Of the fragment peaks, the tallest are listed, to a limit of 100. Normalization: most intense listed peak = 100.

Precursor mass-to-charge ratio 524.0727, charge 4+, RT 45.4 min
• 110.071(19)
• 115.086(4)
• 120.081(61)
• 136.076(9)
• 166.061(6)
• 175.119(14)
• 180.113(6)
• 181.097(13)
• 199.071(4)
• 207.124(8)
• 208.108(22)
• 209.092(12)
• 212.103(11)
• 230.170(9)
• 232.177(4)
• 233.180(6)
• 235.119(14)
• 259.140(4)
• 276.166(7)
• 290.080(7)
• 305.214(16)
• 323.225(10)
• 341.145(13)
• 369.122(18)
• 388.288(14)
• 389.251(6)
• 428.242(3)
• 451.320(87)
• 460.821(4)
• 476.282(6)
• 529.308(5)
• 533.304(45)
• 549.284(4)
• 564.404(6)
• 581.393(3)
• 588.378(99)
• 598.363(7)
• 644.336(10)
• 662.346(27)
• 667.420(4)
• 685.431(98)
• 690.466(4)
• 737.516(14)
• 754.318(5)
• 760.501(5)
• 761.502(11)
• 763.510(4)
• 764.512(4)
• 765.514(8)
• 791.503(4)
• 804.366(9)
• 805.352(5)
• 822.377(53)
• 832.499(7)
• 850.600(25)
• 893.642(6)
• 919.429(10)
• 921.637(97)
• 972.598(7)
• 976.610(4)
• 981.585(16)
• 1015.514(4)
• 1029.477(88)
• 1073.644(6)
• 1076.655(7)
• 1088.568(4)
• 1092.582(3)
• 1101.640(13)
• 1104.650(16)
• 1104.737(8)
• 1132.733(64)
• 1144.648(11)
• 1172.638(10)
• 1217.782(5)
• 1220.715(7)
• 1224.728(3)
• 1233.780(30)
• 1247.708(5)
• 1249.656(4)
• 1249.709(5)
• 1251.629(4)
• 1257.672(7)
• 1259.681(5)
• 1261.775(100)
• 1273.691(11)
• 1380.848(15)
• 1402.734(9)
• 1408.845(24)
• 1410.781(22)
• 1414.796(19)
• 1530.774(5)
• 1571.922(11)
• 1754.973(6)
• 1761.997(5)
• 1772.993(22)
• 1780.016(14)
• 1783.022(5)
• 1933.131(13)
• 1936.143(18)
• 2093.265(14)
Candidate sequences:
1. [TMTpro]-K[TMTpro]LAPNEFPHK[TMTpro] (0.99)
Mods: a TMTpro tag on the N-terminus, a TMTpro tag on K1 and a TMTpro tag on K10
Formula: C79[13C]21H160N18[15N]6O23
Calculated mass: 2092.2615 Da
Precursor mass error: +0.1 ppm
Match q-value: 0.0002
Taxon: Rattus norvegicus
Fragment annotation: [(451.320, "y(1)+"), (588.378, "y(2)+"), (685.431, "y(3)+"), (832.499, "y(4)+"), (1172.638, "y(7)+"), (737.516, "b(1)+"), (850.600, "b(2)+"), (921.637, "b(3)+"), (1132.733, "b(5)+"), (1261.775, "b(6)+"), (1408.845, "b(7)+"), (667.420, "y(3)-H2O+"), (893.642, "a(3)+"), (1104.737, "a(5)+"), (1233.780, "a(6)+"), (1380.848, "a(7)+"), (2093.265, "prec+"), (207.124, "int(PH-CO)"), (212.103, "int(PN)"), (235.119, "int(PH)"), (341.145, "int(PNE)"), (110.071, "imm. H"), (120.081, "imm. F"), (305.214, "whole tag")]

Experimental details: Sampled organism(s): Rattus norvegicus. Conditions of this sample: material: hippocampus; time: aged (70 weeks old at start); tmt mix: ethanol gavage and water gavage rats; fraction: 16. The protease here was trypsin. Instrument: Q Exactive HF.